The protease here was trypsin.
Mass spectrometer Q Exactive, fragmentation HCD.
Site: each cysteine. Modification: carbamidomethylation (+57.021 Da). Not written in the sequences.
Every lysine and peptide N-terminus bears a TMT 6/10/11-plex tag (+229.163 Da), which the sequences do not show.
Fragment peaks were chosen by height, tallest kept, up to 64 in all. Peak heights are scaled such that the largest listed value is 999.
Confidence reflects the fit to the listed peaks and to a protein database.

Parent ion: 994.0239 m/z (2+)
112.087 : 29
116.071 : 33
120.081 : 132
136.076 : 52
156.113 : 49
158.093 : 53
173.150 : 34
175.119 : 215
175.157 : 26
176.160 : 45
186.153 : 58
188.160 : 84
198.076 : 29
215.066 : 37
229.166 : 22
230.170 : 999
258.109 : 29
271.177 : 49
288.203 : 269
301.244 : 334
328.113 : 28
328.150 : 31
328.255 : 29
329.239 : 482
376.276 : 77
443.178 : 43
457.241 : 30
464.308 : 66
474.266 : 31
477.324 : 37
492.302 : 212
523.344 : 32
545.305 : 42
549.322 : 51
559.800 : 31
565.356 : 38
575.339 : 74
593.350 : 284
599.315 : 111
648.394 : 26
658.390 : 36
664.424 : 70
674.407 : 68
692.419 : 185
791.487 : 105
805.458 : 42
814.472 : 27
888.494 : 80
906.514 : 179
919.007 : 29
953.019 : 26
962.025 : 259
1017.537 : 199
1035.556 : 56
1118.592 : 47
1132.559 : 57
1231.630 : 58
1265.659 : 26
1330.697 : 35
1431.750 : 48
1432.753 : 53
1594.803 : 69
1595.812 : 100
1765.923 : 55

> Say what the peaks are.
175.12 y_1, 288.20 y_2, 474.27 y_4, 545.31 y_5, 658.39 y_6, 805.46 y_7, 329.24 b_1, 492.30 b_2, 593.35 b_3, 692.42 b_4, 791.49 b_5, 906.51 b_6, 1035.56 b_7, 158.09 y_1-NH3, 271.18 y_2-NH3, 457.24 y_4-NH3, 888.49 y_8-CH4SO, 1017.54 y_9-CH4SO, 1132.56 y_10-CH4SO, 1231.63 y_11-CH4SO, 1330.70 y_12-CH4SO, 1431.75 y_13-CH4SO, 1594.80 y_14-CH4SO, 575.34 b_3-H2O, 674.41 b_4-H2O, 1118.59 b_8-CH4SO, 1265.66 b_9-CH4SO, 301.24 a_1, 464.31 a_2, 565.36 a_3, 664.42 a_4, 962.03 prec-CH4SO(2+), 258.11 internal AGE, 112.09 imm. R-NH3, 120.08 imm. F, 136.08 imm. Y, 230.17 cleaved tag, 1432.75 y_13-CH4SO+i, 1595.81 y_14-CH4SO+i

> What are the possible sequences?
VYTVVDEM(ox)FLAGEIR
Assignment confidence: 99%
Close rivals: none in contention